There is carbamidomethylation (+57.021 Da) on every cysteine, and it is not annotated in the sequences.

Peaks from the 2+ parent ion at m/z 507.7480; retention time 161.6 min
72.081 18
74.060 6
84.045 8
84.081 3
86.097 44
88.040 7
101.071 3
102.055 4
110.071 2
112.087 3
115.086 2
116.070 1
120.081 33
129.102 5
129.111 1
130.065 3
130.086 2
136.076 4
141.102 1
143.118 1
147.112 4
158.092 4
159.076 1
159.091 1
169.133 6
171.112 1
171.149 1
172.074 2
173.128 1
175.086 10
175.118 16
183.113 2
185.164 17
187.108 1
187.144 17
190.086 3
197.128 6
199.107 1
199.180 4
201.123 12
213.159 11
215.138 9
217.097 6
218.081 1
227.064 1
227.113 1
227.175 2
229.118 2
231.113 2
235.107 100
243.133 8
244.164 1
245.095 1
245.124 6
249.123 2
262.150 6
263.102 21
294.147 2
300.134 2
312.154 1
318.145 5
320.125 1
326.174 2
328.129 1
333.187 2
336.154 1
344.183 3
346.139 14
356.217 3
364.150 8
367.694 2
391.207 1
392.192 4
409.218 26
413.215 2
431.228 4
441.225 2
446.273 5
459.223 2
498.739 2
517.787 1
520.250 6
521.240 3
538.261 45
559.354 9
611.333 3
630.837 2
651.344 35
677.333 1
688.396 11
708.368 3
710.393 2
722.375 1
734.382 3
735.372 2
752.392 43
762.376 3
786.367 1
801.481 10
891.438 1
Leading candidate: DFTLEFSR [very high]
Calculated monoisotopic mass: 1013.4818 Da
Precursor error: -0.4 ppm
Matched intensity: 70%
Bond coverage: 6 of 7
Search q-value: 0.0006
Protein match: Calcium-transporting ATPase (atp2a1, Q642Z0)
Protein's organism: Danio rerio
Order taken from the database: D1-F2
Peak annotations: 175.118 y1 | 262.150 y2 | 409.218 y3 | 538.261 y4 | 651.344 y5 | 326.174 y5^2 | 752.392 y6 | 263.102 b2 | 364.150 b3 | 158.092 y1-17 | 245.124 y2-17 | 391.207 y3-18 | 392.192 y3-17 | 520.250 y4-18 | 734.382 y6-18 | 735.372 y6-17 | 367.694 y6-18^2 | 441.225 y7-18^2 | 346.139 b3-18 | 459.223 b4-18 | 88.040 a1 | 235.107 a2 | 336.154 a3 | 498.739 precursor-18^2 | 187.144 int TL-28 | 197.128 int TL-18 | 215.138 int TL | 231.113 int FT-18 | 243.133 int LE | 249.123 int FT | 344.183 int TLE | 74.060 Imm-T | 84.045 Imm-E-18 | 86.097 Imm-L/I | 102.055 Imm-E | 112.087 Imm-R-17 | 120.081 Imm-F

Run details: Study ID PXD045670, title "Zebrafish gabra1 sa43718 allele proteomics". Origin (species): Danio rerio. Experimental condition: material: whole brain homogenate. The protease used was trypsin. Which instrument? Q Exactive.